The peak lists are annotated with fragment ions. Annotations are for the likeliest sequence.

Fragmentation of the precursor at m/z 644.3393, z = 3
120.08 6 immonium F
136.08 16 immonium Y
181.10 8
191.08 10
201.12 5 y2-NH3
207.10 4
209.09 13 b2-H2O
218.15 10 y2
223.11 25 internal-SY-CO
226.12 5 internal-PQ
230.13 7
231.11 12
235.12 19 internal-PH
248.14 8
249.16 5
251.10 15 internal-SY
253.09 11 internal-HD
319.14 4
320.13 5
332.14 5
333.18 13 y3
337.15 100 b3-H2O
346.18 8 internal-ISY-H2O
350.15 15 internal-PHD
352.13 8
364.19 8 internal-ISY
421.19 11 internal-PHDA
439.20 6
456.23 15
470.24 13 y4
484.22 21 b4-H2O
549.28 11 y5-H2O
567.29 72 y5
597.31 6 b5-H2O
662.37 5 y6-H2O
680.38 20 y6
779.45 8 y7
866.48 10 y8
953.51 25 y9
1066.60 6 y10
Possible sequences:
  EPQFISYLSSVLPHDAK - 99%
Modified residues: none | Chemical formula: C89H135N21O27 | Precursor mass error: +6.4 ppm | Cleavages seen: 9 of 16 | Stretches of unproven order: E1-Y7, A16-K17

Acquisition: The specimen is from Homo sapiens. Digestion protease: trypsin. Fragmentation was carried out by HCD.